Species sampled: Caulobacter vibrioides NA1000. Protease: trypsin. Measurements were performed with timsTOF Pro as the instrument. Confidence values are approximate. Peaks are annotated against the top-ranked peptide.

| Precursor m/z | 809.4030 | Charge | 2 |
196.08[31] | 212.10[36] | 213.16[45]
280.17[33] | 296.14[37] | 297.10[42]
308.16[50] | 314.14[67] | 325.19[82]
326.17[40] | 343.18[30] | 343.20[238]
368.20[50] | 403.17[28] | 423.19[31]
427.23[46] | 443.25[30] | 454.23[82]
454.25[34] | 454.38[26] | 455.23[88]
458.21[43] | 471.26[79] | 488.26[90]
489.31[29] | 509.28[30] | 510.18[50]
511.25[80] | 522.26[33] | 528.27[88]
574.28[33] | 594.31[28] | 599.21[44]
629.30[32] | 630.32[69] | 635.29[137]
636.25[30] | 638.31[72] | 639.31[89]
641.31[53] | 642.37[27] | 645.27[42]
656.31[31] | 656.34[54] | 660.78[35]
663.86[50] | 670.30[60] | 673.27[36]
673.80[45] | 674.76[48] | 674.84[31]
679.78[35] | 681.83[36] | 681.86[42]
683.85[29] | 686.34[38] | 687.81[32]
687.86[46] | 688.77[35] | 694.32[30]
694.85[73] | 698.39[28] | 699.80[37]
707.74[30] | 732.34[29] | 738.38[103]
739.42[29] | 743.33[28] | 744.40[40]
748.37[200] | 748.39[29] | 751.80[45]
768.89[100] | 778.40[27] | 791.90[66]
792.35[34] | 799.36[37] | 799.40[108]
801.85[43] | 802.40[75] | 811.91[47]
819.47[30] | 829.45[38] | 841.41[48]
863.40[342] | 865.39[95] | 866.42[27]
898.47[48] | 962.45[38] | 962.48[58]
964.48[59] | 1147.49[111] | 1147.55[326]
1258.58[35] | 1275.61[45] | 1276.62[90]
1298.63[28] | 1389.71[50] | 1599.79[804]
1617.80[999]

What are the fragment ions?
488.26  y4
635.29  y5
748.37  y6
863.40  y7
962.48  y8
1147.55  y10
574.28  y10++
1275.61  y11
638.31  y11++
694.85  y12++
343.20  b3
471.26  b4
528.27  b5
656.34  b6
1258.58  y11-NH3
629.30  y11-H2O++
686.34  y12-NH3++
212.10  b2-H2O
325.19  b3-H2O
326.17  b3-NH3
454.23  b4-NH3
511.25  b5-NH3
639.31  b6-NH3
738.38  b7-NH3
1617.80  precursor
427.23  internal IQGQ

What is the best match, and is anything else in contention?
QTIQGQVDLM[Oxidation]NAQR
Assignment confidence: very high

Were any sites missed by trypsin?
Zero missed sites.

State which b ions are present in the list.
b3, b4, b5 and b6.